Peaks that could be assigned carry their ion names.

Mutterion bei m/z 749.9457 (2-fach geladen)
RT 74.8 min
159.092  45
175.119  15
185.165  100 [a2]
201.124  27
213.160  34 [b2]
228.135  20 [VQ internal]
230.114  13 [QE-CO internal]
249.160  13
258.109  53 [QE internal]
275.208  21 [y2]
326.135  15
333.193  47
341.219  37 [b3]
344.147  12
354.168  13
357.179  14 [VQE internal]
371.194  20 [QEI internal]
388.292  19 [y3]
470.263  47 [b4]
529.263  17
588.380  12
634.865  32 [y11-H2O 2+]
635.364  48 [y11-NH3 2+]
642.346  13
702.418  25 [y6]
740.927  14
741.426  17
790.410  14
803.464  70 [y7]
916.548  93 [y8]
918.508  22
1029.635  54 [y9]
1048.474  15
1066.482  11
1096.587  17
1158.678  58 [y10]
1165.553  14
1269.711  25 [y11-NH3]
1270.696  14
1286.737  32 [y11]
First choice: LVQEILTNAELKK (99%)
Chemical formula: C67H119N17O21
Mass error: +0.1 ppm
From protein: Aspartate aminotransferase (732869, Q1HQC7)
Position in protein: 327-339
Observed mass: 1497.877 Da
Likely interfering peptide: EVDINHGDSVVWK (2+, m/z 749.37): 333.193: y2; 344.147: b3; 790.410: y7; 1066.482: b10; 1165.553: b11

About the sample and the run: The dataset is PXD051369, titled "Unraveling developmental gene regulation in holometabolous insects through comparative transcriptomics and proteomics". The sample analysed here came from Bombyx mori. The sample: material: whole animal; time: egg, freshly laid (white); stage: egg. The digestion used trypsin. Note that the data were acquired on Orbitrap Exploris 480 with HCD fragmentation.